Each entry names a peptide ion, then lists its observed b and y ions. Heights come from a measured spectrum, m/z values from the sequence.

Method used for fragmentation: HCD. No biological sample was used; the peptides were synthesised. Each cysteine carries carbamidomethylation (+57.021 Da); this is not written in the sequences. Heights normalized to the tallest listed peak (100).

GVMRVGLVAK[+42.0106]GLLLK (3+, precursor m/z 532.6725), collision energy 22
[147.113,13] y1+;
[157.097,10] b2+;
[260.197,11] y2+;
[300.668,2] b6++;
[357.210,19] b7++;
[357.250,9] y6++;
[373.281,9] y3+;
[392.768,52] y7++;
[406.744,35] b8++;
[442.302,32] y8++;
[444.239,4] b4+;
[486.365,4] y4+;
[498.844,2] y9++;
[527.315,29] b10++;
[543.307,3] b5+;
[543.386,66] y5+;
[555.826,8] b11++;
[600.329,7] b6+;
[612.368,15] b12++;
[654.940,9] y12++;
[668.910,17] b13++;
[713.413,64] b7+;
[720.460,94] y13++;
[725.452,13] b14++;
[784.529,100] y7+;
[812.481,37] b8+;
[883.598,13] y8+;
[1110.645,1] b11+

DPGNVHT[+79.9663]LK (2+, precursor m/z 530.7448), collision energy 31
[147.113,22] y1+;
[213.087,18] b2+;
[260.197,12] y2+;
[270.108,10] b3+;
[339.173,2] y5++;
[384.151,12] b4+;
[396.194,2] y6++;
[441.211,5] y3+;
[473.231,100] y8++;
[483.220,11] b5+;
[578.270,13] y4+;
[620.279,6] b6+;
[677.338,9] y5+;
[791.381,8] y6+;
[848.403,17] y7+

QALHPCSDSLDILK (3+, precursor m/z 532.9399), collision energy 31
[147.113,44] y1+;
[187.144,1] y3++;
[200.103,7] b2+;
[260.197,41] y2+;
[274.153,3] b5++;
[301.200,1] y5++;
[313.187,4] b3+;
[344.716,2] y6++;
[373.281,24] y3+;
[450.246,6] b4+;
[488.308,58] y4+;
[525.760,4] y9++;
[547.299,16] b5+;
[574.287,100] y10++;
[601.392,25] y5+;
[612.769,4] b11++;
[642.816,8] y11++;
[688.424,45] y6+;
[699.358,6] y12++;
[734.877,8] y13++;
[794.361,1] b7+;
[803.451,20] y7+;
[890.483,29] y8+;
[1050.514,15] y9+;
[1147.566,22] y10+

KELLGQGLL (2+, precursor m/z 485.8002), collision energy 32
[132.102,65] y1+;
[245.186,11] y2+;
[258.145,10] b2+;
[271.171,2] b5++;
[302.207,3] y3+;
[335.200,11] b6++;
[363.711,17] b7++;
[371.229,17] b3+;
[430.266,1] y4+;
[484.313,25] b4+;
[487.287,3] y5+;
[541.334,17] b5+;
[600.372,1] y6+;
[669.393,12] b6+;
[726.414,100] b7+;
[839.499,31] b8+

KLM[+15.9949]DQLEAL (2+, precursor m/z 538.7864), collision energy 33
[132.102,100] y1+;
[203.139,83] y2+;
[242.186,3] b2+;
[316.657,11] b5++;
[332.182,2] y3+;
[373.199,4] b6++;
[389.222,13] b3+;
[437.721,3] b7++;
[473.239,3] b8++;
[632.307,59] b5+;
[745.391,60] b6+;
[874.434,61] b7+;
[945.471,23] b8+

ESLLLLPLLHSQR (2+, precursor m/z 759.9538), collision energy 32
[175.119,3] y1+;
[217.082,5] b2+;
[330.166,18] b3+;
[390.210,3] y3+;
[425.748,9] y7++;
[443.250,13] b4+;
[482.290,3] y8++;
[527.268,6] y4+;
[538.832,1] y9++;
[556.334,9] b5+;
[595.374,2] y10++;
[640.353,4] y5+;
[651.916,1] y11++;
[669.418,2] b6+;
[753.437,3] y6+;
[850.489,100] y7+;
[963.573,36] y8+;
[1076.657,25] y9+;
[1189.742,9] y10+

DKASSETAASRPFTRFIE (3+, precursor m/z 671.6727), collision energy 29
[148.060,6] y1+;
[244.129,17] b2+;
[261.145,1] y2+;
[315.166,13] b3+;
[402.198,3] b4+;
[552.768,1] b11++;
[612.330,2] y10++;
[647.849,3] y11++;
[698.373,11] y12++;
[762.894,9] y13++;
[806.410,21] y14++;
[812.430,2] y6+;
[849.926,66] y15++;
[861.395,2] b9+;
[876.937,5] b16++;
[885.444,100] y16++;
[909.483,4] y7+

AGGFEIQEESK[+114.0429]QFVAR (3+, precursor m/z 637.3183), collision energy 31
[129.066,48] b2+;
[175.119,38] y1+;
[186.087,33] b3+;
[246.156,64] y2+;
[333.156,17] b4+;
[345.224,40] y3+;
[431.748,13] y6++;
[462.198,28] b5+;
[475.264,29] y7++;
[492.293,79] y4+;
[539.786,6] y8++;
[575.282,11] b6+;
[604.307,19] y9++;
[620.352,100] y5+;
[668.336,32] y10++;
[703.341,7] b7+;
[724.878,65] y11++;
[789.400,43] y12++;
[832.384,5] b8+;
[862.489,24] y6+;
[862.934,26] y13++;
[891.444,21] y14++;
[919.955,28] y15++;
[949.521,59] y7+;
[1078.564,52] y8+;
[1207.607,65] y9+;
[1335.665,30] y10+;
[1448.749,5] y11+

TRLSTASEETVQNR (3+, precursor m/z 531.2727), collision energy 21
[175.119,4] y1+;
[209.114,2] y3++;
[258.156,2] b2+;
[258.648,12] y4++;
[289.162,25] y2+;
[309.172,19] y5++;
[315.682,4] b6++;
[359.198,8] b7++;
[371.240,2] b3+;
[373.693,10] y6++;
[417.220,96] y3+;
[423.719,19] b8++;
[438.215,6] y7++;
[458.272,2] b4+;
[481.731,10] y8++;
[488.241,44] b9++;
[516.289,67] y4+;
[538.765,46] b10++;
[559.320,10] b5+;
[588.299,4] b11++;
[617.337,100] y5+;
[630.357,54] b6+;
[717.389,33] b7+;
[746.379,52] y6+;
[846.432,40] b8+;
[875.422,10] y7+;
[962.454,4] y8+;
[975.474,23] b9+;
[1076.522,8] b10+

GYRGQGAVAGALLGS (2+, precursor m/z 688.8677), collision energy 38
[106.050,6] y1+;
[163.071,10] y2+;
[276.155,9] y3+;
[345.670,6] b7++;
[377.193,7] b3+;
[389.239,1] y4+;
[395.204,9] b8++;
[430.722,11] b9++;
[434.215,3] b4+;
[459.233,19] b10++;
[494.752,5] b11++;
[562.273,6] b5+;
[619.295,7] b6+;
[690.332,28] b7+;
[789.400,22] b8+;
[860.437,12] b9+;
[917.459,37] b10+;
[988.496,100] b11+;
[1101.580,41] b12+;
[1214.664,2] b13+

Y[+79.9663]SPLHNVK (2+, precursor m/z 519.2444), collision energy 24
[147.113,19] y1+;
[246.181,1] y2+;
[331.069,14] b2+;
[354.214,100] y6++;
[360.224,11] y3+;
[397.730,23] y7++;
[428.122,2] b3+;
[497.283,22] y4+;
[541.206,2] b4+;
[610.367,9] y5+;
[678.265,5] b5+;
[707.420,67] y6+;
[792.308,7] b6+;
[794.452,2] y7+;
[891.376,21] b7+

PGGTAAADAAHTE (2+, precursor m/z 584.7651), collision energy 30
[148.060,13] y1+;
[155.081,59] b2+;
[212.103,63] b3+;
[249.108,42] y2+;
[313.151,69] b4+;
[384.188,47] b5+;
[386.167,71] y3+;
[455.225,47] b6+;
[457.204,18] y4+;
[460.715,98] b11++;
[511.239,59] b12++;
[526.262,19] b7+;
[528.241,41] y5+;
[641.289,32] b8+;
[643.268,39] y6+;
[712.326,14] b9+;
[714.305,77] y7+;
[783.363,38] b10+;
[785.342,100] y8+;
[856.380,77] y9+;
[920.422,23] b11+;
[957.427,21] y10+;
[1014.449,47] y11+;
[1071.470,81] y12+